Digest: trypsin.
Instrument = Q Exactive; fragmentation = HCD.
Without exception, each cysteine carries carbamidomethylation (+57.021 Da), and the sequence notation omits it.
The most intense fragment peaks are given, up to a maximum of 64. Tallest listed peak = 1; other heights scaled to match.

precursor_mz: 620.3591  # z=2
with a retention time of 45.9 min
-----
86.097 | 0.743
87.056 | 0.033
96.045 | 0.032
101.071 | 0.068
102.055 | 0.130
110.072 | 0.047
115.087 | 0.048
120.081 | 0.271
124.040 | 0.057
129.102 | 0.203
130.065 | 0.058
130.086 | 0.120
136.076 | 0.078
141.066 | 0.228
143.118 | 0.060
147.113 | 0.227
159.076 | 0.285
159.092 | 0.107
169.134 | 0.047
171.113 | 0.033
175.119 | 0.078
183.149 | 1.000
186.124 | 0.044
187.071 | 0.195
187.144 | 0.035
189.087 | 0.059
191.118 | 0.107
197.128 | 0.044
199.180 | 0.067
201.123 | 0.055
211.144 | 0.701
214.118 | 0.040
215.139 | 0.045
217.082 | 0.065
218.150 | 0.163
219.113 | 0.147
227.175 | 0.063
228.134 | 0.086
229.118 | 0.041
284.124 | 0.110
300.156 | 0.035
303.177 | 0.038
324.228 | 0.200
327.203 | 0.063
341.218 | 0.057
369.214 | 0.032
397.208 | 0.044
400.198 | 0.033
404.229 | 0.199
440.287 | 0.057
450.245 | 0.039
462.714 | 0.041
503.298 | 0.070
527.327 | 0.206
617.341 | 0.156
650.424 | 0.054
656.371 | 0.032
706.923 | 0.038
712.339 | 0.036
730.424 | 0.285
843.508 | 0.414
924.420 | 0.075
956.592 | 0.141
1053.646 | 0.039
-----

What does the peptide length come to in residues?
Peptide length = 11 residues.

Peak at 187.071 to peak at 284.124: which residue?
Peak-to-peak difference 97.053; matches proline (P), residue mass 97.053.

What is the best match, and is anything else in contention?
1. GEPLLLNVWAK, very strong

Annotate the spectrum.
L/I immonium (86.097) | N immonium (87.056) | E immonium (102.055) | y1-H2O (129.102) | y1-NH3 (130.086) | y1 (147.113) | a2 (159.076) | W immonium (159.092) | PL-CO internal (183.149) | NV-CO internal (186.124) | b2 (187.071) | LL-CO internal (199.180) | y2-NH3 (201.123) | PL internal (211.144) | NV internal (214.118) | y2 (218.150) | LL internal (227.175) | LN internal (228.134) | b3 (284.124) | PLL internal (324.228) | LNV internal (327.203) | LLN internal (341.218) | a4 (369.214) | b4 (397.208) | NVW internal (400.198) | y3 (404.229) | LLNV internal (440.287) | y4 (503.298) | y9²⁺ (527.327) | y5 (617.341) | PLLLNV internal (650.424) | y6 (730.424) | y7 (843.508) | y8 (956.592) | y9 (1053.646)

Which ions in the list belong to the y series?
y1, y2, y3, y4, y5, y6, y7, y8 and y9.

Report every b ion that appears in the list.
b2, b3 and b4.